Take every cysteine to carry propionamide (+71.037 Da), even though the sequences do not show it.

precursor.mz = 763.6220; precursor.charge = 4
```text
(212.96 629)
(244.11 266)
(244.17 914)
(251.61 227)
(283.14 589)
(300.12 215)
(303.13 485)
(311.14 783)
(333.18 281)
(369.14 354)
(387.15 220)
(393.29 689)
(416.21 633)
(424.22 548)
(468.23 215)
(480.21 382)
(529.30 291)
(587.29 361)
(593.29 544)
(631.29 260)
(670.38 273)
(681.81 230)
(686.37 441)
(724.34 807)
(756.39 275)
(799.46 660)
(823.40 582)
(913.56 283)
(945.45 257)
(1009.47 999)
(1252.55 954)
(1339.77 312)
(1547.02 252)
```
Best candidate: STNLLAAETASLEEQLQGWGEVMLM[Oxidation]ADK (0.90)
Formula: C130H211N33O47S2
Precursor error: +0.4 ppm
Share of listed intensity explained: 44%
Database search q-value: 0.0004
Species: Bos taurus
Precursor neutral mass: 3050.459 Da
Ions assigned:
- 303.13: b3
- 333.18: y3
- 369.14: internal-EEQ-H2O
- 387.15: internal-EEQ
- 416.21: b4
- 480.21: y4
- 529.30: b5
- 593.29: y5
- 681.81: y12-H2O++
- 724.34: y6
- 823.40: y7
- 1009.47: y9
- 1252.55: y11

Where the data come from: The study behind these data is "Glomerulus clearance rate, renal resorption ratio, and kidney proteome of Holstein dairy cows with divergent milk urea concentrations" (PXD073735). The sample was obtained from Bos taurus. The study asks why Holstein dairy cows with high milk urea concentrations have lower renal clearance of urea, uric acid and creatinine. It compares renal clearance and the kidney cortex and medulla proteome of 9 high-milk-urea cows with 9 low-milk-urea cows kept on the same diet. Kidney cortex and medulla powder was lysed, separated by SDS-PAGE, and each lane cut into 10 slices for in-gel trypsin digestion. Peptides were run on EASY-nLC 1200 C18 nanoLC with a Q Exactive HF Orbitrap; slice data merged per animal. Experimental condition: strain: German Holstein; material: kidney cortex and medulla; medium: total mixed ration, 15% crude protein. The protease used was trypsin. The mass spectrometer was Q Exactive HF.